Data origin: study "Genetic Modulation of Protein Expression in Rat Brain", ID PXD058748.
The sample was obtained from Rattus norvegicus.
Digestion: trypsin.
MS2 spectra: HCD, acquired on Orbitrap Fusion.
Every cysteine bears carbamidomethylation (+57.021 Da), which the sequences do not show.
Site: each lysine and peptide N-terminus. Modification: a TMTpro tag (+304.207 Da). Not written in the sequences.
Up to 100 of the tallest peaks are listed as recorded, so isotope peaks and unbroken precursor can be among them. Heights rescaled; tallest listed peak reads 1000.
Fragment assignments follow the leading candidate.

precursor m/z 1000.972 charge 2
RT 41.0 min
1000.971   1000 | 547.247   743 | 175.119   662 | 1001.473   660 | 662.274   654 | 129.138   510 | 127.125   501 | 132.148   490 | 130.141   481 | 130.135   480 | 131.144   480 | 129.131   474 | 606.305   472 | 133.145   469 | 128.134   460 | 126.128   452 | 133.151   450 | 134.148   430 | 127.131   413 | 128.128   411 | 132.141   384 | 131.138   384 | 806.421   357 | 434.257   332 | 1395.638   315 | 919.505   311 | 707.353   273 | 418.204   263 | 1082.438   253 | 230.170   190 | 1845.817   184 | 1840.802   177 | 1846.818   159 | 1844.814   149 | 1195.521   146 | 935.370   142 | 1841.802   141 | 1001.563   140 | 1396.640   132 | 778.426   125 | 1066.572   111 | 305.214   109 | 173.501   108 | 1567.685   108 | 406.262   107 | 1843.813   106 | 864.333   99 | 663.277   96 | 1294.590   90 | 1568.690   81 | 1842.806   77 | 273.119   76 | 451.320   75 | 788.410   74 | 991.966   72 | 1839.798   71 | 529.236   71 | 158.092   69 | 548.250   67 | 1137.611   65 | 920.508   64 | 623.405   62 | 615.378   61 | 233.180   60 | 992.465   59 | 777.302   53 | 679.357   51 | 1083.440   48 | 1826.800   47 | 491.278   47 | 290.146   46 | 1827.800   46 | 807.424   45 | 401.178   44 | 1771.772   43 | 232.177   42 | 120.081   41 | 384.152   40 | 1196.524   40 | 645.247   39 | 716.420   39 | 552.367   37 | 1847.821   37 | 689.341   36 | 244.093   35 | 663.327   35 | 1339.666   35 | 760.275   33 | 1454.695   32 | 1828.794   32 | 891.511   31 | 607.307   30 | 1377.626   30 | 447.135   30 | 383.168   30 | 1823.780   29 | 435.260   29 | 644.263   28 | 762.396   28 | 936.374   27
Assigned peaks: 175.119 -> y1 +R, 290.146 -> y2 +D, 418.204 -> y3 +Q, 547.247 -> y4 +E, 662.274 -> y5 +D, 777.302 -> y6 +D, 864.333 -> y7 +S, 935.370 -> y8 +A, 1082.438 -> y9 +F, 1195.521 -> y10 +I, 1294.590 -> y11 +V, 1395.638 -> y12 +T, 1567.685 -> y14 +GD, 434.257 -> b1 +E, 491.278 -> b2 +G, 606.305 -> b3 +D, 707.353 -> b4 +T, 806.421 -> b5 +V, 919.505 -> b6 +I, 1066.572 -> b7 +F, 1137.611 -> b8 +A, 1339.666 -> b10 +SD, 1454.695 -> b11 +D, 158.092 -> y1-17, 273.119 -> y2-17, 401.178 -> y3-17, 529.236 -> y4-18, 644.263 -> y5-18, 645.247 -> y5-17, 760.275 -> y6-17, 1377.626 -> y12-18, 689.341 -> b4-18, 788.410 -> b5-18, 406.262 -> a1, 679.357 -> a4, 778.426 -> a5, 891.511 -> a6, 991.966 -> precursor-18(2+), 1000.971 -> precursor(2+), 244.093 -> internal-QD, 447.135 -> internal-SDDE, 120.081 -> F immonium, 305.214 -> cleaved tag, 126.128 -> reporter ion, 127.125 -> reporter ion, 127.131 -> reporter ion, 128.128 -> reporter ion, 128.134 -> reporter ion, 129.131 -> reporter ion, 129.138 -> reporter ion, 130.135 -> reporter ion, 130.141 -> reporter ion, 131.138 -> reporter ion, 131.144 -> reporter ion, 132.141 -> reporter ion, 132.148 -> reporter ion, 133.145 -> reporter ion, 133.151 -> reporter ion, 134.148 -> reporter ion, 435.260 -> b1 M+1, 548.250 -> y4 M+1, 607.307 -> b3 M+1, 663.277 -> y5 M+1, 807.424 -> b5 M+1, 920.508 -> b6 M+1, 936.374 -> y8 M+1, 992.465 -> precursor-18(2+) M+1, 1001.473 -> precursor(2+) M+1, 1083.440 -> y9 M+1, 1196.524 -> y10 M+1, 1396.640 -> y12 M+1, 1568.690 -> y14 M+1
Proposed sequence: EGDTVIFASDDEQDR
ID confidence: 0.99
Close rivals: n/a
Calculated monoisotopic mass: 1999.9295 Da | Backbone bonds with an ion: 14 of 14 | Neutral mass: 1999.929 Da | Order not fixed by the main ion series: none